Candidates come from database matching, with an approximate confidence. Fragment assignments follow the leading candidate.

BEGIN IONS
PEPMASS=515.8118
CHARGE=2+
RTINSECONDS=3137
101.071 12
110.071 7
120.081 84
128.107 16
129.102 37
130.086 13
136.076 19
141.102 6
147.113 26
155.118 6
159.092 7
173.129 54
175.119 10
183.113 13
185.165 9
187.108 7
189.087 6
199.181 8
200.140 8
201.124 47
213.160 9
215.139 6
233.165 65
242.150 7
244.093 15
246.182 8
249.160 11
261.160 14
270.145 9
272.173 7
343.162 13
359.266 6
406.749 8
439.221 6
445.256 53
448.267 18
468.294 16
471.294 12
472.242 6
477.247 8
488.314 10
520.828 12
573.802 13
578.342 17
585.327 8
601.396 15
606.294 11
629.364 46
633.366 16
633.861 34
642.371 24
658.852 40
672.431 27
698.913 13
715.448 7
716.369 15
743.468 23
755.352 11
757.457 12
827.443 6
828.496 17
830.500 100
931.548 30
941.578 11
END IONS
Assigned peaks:
830.50,y8
173.13,a2
201.12,b2
129.10,y1-H2O
931.55,y9
672.43,y6
147.11,y1
743.47,y7
601.40,y5
130.09,y1-NH3
183.11,b2-H2O
488.31,y4
270.15,b3-H2O
246.18,y2
406.75,y8-H2O(2+)
359.27,y3
Sequence: VTSAALELVK
Assignment confidence: confident
Mods: none; Chemical formula: C46H83N11O15; Calculated monoisotopic mass: 1029.6070 Da; Matched intensity: 35%; Organism: Cricetulus griseus; Neutral mass: 1029.609 Da

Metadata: Source organism: Cricetulus griseus. A non-antibody-producing CHO-K1GS cell line was grown in shake flasks to compare the proteome of exponential and stationary growth phases. Cells were harvested at 96 h (exponential, n = 4 flasks) and at 168 h (stationary, n = 4 flasks) after seeding. Conditions of this sample: strain: CHO-K1GS (non-antibody producing); material: cell pellet; medium: CD FortiCHO with 4 mM L-glutamine; treatment: cycloheximide before harvest; dose: 100 µg/ml for 5 min; time: 96 h (exponential phase). The enzyme used for digestion was trypsin. The measurements used Orbitrap Eclipse as the mass spectrometer and HCD for fragmentation.